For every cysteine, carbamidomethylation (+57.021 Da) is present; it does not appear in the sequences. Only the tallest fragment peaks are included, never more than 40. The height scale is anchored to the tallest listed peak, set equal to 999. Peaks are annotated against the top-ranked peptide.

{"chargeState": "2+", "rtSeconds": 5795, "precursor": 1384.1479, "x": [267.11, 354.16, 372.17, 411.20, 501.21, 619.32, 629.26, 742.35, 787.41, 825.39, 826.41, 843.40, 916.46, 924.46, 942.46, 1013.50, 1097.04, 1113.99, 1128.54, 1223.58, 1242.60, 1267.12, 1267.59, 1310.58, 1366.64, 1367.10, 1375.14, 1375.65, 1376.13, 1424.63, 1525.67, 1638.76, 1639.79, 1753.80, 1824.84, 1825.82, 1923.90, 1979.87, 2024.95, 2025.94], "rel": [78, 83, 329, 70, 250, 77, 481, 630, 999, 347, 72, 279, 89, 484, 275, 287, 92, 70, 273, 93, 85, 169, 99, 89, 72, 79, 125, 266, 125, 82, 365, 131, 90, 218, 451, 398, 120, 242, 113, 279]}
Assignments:
619.32	y5
787.41	y7 +PA
916.46	y8 +E
1310.58	y11 +SCF
1424.63	y12 +N
1525.67	y13 +T
1638.76	y14 +I
1753.80	y15 +D
1824.84	y16 +A
1923.90	y17 +V
2024.95	y18 +T
372.17	b3 +AYH
501.21	b4 +E
629.26	b5 +Q
742.35	b6 +L
843.40	b7 +T
942.46	b8 +V
1013.50	b9 +A
1128.54	b10 +D
1979.87	b17
354.16	b3-H2O
825.39	b7-H2O
924.46	b8-H2O
1223.58	b11-H2O
1375.14	precursor-NH3 2+
267.11	internal HE
411.20	internal PANQ
1375.65	precursor-NH3 2+ M+1
2025.94	y18 M+1
First choice: AYHEQLTVADITNSCFEPANQMVK isolated at M+1
Confidence: fairly high
Modified residues: only the fixed ones
Formula: C119H184N32O40S2
Neutral mass: 2766.281 Da (M+1 peak)

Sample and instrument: The sample was obtained from Nematostella vectensis. Protease for the digest: trypsin. The instrument was Q Exactive, and the fragmentation method was HCD.